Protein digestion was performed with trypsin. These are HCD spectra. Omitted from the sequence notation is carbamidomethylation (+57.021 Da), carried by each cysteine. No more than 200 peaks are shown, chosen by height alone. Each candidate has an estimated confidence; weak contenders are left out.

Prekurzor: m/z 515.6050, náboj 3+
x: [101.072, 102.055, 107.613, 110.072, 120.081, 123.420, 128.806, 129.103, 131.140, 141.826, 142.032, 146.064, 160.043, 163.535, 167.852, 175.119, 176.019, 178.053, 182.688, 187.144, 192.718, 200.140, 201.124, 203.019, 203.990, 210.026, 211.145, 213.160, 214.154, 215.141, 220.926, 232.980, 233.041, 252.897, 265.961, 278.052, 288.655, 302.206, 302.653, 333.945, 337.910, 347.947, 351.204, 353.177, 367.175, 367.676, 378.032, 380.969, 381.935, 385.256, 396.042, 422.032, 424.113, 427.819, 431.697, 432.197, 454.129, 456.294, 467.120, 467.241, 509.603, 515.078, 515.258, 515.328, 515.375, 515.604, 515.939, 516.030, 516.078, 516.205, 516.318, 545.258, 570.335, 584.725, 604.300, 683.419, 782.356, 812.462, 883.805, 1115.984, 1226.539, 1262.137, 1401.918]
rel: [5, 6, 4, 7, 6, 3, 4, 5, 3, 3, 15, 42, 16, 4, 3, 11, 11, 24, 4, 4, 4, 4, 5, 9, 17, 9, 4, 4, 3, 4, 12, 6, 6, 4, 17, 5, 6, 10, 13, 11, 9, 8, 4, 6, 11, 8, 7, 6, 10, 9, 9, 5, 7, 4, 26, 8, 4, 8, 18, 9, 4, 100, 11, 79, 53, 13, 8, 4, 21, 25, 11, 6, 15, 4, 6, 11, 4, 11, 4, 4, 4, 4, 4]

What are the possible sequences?
RFYHEELNAPIR (confidence 99%)

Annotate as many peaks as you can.
* 102.055 = imm. E
* 110.072 = imm. H
* 120.081 = imm. F
* 175.119 = y1
* 302.653 = b4(2+)
* 367.175 = b5(2+)
* 367.676 = b5(2+) M+1
* 385.256 = y3
* 431.697 = b6(2+)
* 432.197 = b6(2+) M+1
* 456.294 = y4
* 467.241 = b3
* 509.603 = precursor-H2O(3+)
* 515.604 = precursor(3+)
* 515.939 = precursor(3+) M+1
* 545.258 = b8(2+)
* 570.335 = y5
* 604.300 = b4
* 683.419 = y6
* 812.462 = y7

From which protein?
Splicing factor C9orf78 (C9orf78, Q9NZ63), residues 226 to 237.

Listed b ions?
b3, b4, b5, b6 and b8.

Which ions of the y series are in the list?
y1, y3, y4, y5, y6 and y7.